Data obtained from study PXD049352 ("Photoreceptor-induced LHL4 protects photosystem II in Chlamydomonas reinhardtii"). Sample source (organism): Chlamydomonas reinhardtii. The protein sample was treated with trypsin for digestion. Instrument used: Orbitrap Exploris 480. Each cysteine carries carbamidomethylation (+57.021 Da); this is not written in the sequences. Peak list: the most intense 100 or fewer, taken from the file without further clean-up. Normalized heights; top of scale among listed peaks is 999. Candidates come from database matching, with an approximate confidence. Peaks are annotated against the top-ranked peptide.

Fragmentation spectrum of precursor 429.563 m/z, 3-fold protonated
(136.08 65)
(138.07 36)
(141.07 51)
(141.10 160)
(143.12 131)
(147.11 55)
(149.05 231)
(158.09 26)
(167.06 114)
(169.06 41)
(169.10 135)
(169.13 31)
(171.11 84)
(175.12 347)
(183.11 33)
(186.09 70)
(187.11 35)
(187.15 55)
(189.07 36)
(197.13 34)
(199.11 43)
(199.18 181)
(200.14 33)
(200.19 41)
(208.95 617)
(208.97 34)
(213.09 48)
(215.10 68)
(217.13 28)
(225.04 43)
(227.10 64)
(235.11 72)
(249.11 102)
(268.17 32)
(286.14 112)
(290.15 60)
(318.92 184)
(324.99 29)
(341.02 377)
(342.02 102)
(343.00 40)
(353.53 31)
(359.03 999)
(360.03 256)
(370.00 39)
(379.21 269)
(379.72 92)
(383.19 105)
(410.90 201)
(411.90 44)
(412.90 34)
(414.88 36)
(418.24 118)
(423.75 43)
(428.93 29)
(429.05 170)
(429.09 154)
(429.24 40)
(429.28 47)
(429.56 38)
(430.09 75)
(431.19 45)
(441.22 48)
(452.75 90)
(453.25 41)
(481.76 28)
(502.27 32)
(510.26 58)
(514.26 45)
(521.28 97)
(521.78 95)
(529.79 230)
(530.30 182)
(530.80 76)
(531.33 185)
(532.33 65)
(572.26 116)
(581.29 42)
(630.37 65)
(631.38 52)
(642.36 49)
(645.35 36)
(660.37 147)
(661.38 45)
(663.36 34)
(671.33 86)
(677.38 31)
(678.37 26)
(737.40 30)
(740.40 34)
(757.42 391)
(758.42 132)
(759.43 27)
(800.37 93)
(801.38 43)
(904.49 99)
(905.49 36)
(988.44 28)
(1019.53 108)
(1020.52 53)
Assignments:
ion	m/z
y1	175.12
y2	290.15
y3	418.24
y4	531.33
y5	660.37
y6	757.42
y6^2+	379.21
y7	904.49
y7^2+	452.75
y8	1019.53
y8^2+	510.26
b2	169.10
b3	268.17
b4	383.19
y1-NH3	158.09
y5-H2O	642.36
y6-NH3	740.40
a2	141.10
precursor^3+	429.56
AVD internal	286.14
y6^2+ M+1	379.72
y7^2+ M+1	453.25
y4 M+1	532.33
y5 M+1	661.38
y6 M+1	758.42
y6 M+2	759.43
y7 M+1	905.49
Peptide call: PAVDFPELKDR (firm)
Chemical formula: C58H91N15O18
Theoretical neutral mass: 1285.6667 Da
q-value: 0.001
Protein: lycopene beta-cyclase (LCYB, Q4VKB6)
Taxon: Chlamydomonas reinhardtii